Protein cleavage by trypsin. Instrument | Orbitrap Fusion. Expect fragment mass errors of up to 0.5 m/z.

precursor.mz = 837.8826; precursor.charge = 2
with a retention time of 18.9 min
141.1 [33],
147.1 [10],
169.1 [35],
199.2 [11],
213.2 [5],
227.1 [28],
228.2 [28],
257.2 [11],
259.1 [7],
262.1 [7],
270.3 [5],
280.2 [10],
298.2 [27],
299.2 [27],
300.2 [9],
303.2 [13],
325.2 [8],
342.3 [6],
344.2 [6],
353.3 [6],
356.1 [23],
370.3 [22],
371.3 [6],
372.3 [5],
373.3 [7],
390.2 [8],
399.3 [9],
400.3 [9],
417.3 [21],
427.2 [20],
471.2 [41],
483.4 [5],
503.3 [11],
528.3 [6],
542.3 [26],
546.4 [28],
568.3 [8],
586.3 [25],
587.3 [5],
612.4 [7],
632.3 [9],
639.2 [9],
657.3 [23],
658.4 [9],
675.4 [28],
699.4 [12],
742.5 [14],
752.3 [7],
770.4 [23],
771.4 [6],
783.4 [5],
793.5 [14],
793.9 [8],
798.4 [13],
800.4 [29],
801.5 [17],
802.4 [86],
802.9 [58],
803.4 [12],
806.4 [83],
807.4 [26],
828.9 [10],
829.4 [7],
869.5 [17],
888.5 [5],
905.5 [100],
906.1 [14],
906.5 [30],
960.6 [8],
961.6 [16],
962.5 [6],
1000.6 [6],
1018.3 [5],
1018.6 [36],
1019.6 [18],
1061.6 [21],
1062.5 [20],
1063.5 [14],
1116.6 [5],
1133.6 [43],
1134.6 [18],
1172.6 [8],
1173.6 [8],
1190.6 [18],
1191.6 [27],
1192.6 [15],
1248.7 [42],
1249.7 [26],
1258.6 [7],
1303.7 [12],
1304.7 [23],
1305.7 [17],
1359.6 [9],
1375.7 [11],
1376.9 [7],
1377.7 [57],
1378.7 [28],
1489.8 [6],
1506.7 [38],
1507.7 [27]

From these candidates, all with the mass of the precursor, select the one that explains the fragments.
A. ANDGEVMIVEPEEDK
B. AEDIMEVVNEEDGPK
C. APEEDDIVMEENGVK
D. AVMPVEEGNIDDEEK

C. Ion types: b and y; matched: 5 for A, 3 for B, 22 for C and 4 for D.

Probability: 0.99
Fragment annotation: 147.1 y1 +K, 303.2 y3 +GV, 417.3 y4 +N, 546.4 y5 +E, 675.4 y6 +E, 806.4 y7 +M, 905.5 y8 +V, 1018.6 y9 +I, 1133.6 y10 +D, 1248.7 y11 +D, 1377.7 y12 +E, 1506.7 y13 +E, 802.4 y14(2+) +P, 169.1 b2 +AP, 298.2 b3 +E, 427.2 b4 +E, 542.3 b5 +D, 657.3 b6 +D, 770.4 b7 +I, 869.5 b8 +V, 1258.6 b11 +MEE, 528.3 y5-H2O, 888.5 y8-NH3, 1116.6 y10-NH3, 1359.6 y12-H2O, 1489.8 y13-NH3, 280.2 b3-H2O, 639.2 b6-H2O, 752.3 b7-H2O, 141.1 a2, 270.3 a3, 399.3 a4 or y4-H2O, 828.9 precursor-H2O(2+), 771.4 b7 isotope, 807.4 y7 isotope, 1019.6 y9 isotope, 1134.6 y10 isotope, 1249.7 y11 isotope, 1378.7 y12 isotope, 1507.7 y13 isotope